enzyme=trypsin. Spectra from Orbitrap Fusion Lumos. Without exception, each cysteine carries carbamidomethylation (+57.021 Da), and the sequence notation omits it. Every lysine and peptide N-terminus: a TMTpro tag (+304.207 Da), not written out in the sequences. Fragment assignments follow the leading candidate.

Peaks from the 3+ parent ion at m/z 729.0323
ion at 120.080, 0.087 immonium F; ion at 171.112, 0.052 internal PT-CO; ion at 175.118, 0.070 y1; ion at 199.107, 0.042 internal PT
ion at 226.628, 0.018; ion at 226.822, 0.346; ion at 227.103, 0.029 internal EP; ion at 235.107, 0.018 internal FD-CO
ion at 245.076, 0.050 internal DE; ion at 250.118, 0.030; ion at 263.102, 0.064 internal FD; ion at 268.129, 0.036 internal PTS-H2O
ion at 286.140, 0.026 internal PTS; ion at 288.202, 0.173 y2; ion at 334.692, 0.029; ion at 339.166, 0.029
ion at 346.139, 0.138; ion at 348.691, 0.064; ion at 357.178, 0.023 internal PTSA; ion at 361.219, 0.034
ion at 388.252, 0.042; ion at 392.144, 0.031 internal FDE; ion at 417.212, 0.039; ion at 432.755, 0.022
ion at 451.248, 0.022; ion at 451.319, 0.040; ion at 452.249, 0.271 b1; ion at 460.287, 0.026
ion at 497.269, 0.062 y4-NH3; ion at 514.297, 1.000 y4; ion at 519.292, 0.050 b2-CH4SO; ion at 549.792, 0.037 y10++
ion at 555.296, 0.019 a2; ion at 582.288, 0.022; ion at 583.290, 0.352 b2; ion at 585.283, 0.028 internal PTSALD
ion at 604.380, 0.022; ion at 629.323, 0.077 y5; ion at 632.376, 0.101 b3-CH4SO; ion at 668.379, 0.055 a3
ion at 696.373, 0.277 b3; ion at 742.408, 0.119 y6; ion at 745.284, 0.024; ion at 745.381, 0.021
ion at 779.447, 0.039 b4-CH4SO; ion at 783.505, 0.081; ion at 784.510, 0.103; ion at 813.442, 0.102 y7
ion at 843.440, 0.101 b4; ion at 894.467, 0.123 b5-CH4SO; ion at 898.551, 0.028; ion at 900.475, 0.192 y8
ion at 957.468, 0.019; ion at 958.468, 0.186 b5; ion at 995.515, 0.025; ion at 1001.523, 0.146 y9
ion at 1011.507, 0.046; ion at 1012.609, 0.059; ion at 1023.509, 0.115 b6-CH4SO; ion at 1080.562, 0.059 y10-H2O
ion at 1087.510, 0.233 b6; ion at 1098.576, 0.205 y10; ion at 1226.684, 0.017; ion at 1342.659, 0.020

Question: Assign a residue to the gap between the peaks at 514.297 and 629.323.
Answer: Subtraction gives 115.026, which matches the residue mass of aspartate (D) (115.027).

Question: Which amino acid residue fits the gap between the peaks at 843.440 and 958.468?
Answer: The interval measures 115.028 and matches aspartate (D), residue mass 115.027.

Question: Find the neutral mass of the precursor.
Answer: From (m/z − 1.00728) × 3 we get 2184.075 Da.

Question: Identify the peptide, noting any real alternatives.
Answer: M(ox)MLFDEPTSALDPELR
Reliability: fairly high
Next best: none

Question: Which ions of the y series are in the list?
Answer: y1, y2, y4, y5, y6, y7, y8, y9 and y10.

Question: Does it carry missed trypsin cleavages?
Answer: Missed sites: 0.